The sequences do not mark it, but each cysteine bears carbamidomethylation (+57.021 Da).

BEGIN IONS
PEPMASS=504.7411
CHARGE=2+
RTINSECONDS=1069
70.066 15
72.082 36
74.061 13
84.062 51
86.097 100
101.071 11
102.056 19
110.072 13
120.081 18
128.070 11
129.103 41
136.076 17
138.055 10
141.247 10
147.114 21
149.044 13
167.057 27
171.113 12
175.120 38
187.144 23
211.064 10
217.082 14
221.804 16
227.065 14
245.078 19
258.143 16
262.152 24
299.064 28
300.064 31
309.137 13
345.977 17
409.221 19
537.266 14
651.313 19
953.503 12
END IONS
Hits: {"EDINQFSR": "high"}
PTMs: none
Molecular formula: C42H65N13O16
Calculated mass: 1007.4672 Da
Mass error: +0.4 ppm
Intensity explained: 36%
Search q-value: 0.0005
Protein match: Oligoendopeptidase F, putative (SPD_1571, A0A0H2ZPT7)
Organism: Streptococcus pneumoniae
Neutral mass: 1007.468 Da
Order not fixed by the main ion series: E1-D2, I3-Q5
Identified fragments:
imm. L/I	86.097
imm. Q	101.071
a(1)	102.056
imm. F	120.081
y(1)	175.120
a(2)	217.082
b(2)-H2O	227.065
b(2)	245.078
y(2)	262.152
y(3)	409.221

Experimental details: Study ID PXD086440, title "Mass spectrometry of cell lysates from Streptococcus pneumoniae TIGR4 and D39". Organisms in this study: Streptococcus pneumoniae TIGR4 and Streptococcus pneumoniae D39. Sample details: strain: TIGR4; genotype: wild type; material: cell lysate; extract: size-exclusion fractions 4-5, >10 kDa, SDS-PAGE band. Protease for the digest: trypsin. Mass spectrometer used: Q Exactive HF.